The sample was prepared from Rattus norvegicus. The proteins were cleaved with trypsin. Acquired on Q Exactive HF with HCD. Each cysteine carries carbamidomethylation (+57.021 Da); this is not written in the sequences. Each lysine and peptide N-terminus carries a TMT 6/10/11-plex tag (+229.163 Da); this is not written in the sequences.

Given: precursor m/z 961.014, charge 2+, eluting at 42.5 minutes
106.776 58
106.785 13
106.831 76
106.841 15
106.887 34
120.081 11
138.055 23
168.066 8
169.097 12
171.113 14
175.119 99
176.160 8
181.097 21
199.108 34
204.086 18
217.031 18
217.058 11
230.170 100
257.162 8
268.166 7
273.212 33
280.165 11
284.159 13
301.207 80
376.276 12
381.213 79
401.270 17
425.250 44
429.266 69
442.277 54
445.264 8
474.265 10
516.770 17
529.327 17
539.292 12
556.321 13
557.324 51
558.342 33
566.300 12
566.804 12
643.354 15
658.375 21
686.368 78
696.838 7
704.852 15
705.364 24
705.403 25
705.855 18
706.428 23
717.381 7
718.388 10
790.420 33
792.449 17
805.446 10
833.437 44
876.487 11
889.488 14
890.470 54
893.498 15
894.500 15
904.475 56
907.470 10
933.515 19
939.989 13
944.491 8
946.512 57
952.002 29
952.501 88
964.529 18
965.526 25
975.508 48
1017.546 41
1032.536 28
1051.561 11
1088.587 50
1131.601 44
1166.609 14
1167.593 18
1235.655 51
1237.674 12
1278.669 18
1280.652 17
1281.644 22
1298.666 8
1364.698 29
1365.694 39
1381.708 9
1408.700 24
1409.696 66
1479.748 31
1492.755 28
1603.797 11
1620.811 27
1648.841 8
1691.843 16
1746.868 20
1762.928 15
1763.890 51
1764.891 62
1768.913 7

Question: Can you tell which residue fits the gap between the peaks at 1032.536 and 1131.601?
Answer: Gap: 99.065 | Match: valine (V) | Residue mass: 99.068

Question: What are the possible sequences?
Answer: AQQEFAAGVFSNPAVR
Estimated probability: 99%

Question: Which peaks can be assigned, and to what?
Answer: 120.081 [Imm-F] | 169.097 [int(PA)] | 171.113 [int(AV)] | 175.119 [y1] | 230.170 [tag ion] | 257.162 [y2-NH3] | 268.166 [int(PAV)] | 273.212 [a1] | 301.207 [b1] | 401.270 [a2] | 425.250 [y4-NH3] | 429.266 [b2] | 442.277 [y4] | 529.327 [a3] | 539.292 [y5-NH3] | 556.321 [y5] | 557.324 [b3] | 643.354 [y6] | 658.375 [a4] | 686.368 [b4] | 790.420 [y7] | 805.446 [a5] | 833.437 [b5] | 889.488 [y8] | 904.475 [b6] | 946.512 [y9] | 952.002 [prec-H2O 2+] | 952.501 [prec-NH3 2+] | 975.508 [b7] | 1017.546 [y10] | 1032.536 [b8] | 1088.587 [y11] | 1131.601 [b9] | 1235.655 [y12] | 1278.669 [b10] | 1364.698 [y13] | 1365.694 [b11] | 1479.748 [b12] | 1492.755 [y14] | 1603.797 [y15-NH3] | 1620.811 [y15]

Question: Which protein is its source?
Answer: Secretory carrier-associated membrane protein (Scamp3, E9PTW1), residues 317 to 332 (not unique: other genes encoding it, 1).

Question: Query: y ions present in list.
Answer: y1, y4, y5, y6, y7, y8, y9, y10, y11, y12, y13, y14 and y15.

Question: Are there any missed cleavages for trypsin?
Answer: No missed sites.